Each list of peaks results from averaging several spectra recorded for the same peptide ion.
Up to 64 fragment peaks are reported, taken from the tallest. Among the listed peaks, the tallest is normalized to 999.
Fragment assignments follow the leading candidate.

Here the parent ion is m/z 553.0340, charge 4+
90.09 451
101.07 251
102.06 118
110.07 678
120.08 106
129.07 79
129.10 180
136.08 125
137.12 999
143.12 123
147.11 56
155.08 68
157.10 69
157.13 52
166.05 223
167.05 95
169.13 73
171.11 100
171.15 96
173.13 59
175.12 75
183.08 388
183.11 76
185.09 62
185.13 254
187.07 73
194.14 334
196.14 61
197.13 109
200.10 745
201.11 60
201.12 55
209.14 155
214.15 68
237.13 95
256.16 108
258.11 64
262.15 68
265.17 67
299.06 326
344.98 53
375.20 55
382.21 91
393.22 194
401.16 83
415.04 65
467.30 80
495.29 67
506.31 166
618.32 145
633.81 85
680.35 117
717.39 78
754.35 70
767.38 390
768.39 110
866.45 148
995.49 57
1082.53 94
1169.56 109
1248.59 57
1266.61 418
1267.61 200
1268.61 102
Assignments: 110.07 imm H, 183.08 b2-NH3, 200.10 b2, 299.06 b3, 495.29 b10-H2O++
Proposed peptide: AQVAQIAGK(+43.01)PSSEVSM(+43.01)IHAR(+43.01)
Match probability: 0.60

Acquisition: The sample analysed here came from Escherichia coli. Fragmentation type: HCD. Fragments were measured at unit resolution, so match them within 0.5 m/z.